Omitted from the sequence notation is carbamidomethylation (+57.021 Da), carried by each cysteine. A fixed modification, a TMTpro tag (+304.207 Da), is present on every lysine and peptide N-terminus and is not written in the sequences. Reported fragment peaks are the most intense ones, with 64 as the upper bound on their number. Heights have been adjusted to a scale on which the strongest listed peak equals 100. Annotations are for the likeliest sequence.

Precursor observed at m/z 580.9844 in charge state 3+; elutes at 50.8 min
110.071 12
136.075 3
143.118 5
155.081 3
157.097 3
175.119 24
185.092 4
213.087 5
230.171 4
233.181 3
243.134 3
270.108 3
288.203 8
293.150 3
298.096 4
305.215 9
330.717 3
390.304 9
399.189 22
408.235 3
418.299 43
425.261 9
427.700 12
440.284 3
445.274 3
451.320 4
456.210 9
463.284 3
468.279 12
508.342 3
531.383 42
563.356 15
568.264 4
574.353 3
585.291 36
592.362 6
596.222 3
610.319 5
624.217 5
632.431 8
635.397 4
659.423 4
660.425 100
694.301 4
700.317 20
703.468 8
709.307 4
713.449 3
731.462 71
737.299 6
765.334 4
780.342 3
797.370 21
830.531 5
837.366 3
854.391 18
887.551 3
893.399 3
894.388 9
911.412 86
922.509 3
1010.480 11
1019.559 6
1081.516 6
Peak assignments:
y1+: 175.119
y2+: 288.203
y3+: 425.261
y4+: 585.291
y4++: 293.150
y5+: 700.317
y6+: 797.370
y6++: 399.189
y7+: 854.391
y7++: 427.700
y8+: 911.412
y8++: 456.210
y9+: 1010.480
y10+: 1081.516
b1+: 418.299
b2+: 531.383
b3+: 660.425
b4+: 731.462
b5+: 830.531
b6+: 887.551
y3-NH3+: 408.235
y4-NH3+: 568.264
y6-NH3+: 780.342
y7-NH3+: 837.366
y8-H2O+: 893.399
y8-NH3+: 894.388
b4-H2O+: 713.449
a1+: 390.304
a3+: 632.431
a4+: 703.468
int GP: 155.081
int VG: 157.097
int PD-CO: 185.092
int PD: 213.087
int LE: 243.134
int GPD: 270.108
int CH: 298.096
immonium H: 110.071
whole tag: 305.215
Peptide matches:
- LLEAVGGPDCHLR, probability 0.99
Theoretical neutral mass: 1739.9313 Da
Intensity explained: 85%
Bonds covered: 12 of 12
From protein: Sec1 family domain-containing protein 2 (SCFD2, Q8WU76)
Location: 45-57
Species: Homo sapiens

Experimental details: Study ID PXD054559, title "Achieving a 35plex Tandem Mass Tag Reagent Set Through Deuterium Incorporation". Material from Homo sapiens was analysed. Sample details: material: cells. Peptides were generated by digestion with trypsin. The experiment used HCD for fragmentation.